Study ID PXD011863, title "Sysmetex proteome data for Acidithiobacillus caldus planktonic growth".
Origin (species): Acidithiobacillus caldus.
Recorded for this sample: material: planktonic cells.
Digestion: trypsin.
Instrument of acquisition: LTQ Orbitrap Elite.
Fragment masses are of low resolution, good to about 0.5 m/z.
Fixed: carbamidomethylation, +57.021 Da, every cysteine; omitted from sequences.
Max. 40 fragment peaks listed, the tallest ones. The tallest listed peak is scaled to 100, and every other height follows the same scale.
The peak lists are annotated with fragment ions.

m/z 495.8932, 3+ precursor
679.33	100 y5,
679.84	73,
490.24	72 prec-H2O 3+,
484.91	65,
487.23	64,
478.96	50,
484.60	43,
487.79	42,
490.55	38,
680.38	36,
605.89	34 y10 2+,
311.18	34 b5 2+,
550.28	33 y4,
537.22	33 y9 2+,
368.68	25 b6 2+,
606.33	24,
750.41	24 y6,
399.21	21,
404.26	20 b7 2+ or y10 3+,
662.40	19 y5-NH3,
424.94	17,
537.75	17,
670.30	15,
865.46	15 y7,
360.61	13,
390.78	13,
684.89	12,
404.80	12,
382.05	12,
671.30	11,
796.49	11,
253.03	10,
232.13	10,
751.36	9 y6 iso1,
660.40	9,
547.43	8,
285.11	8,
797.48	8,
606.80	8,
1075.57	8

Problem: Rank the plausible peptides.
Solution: KFHAHDAENTCR (0.99)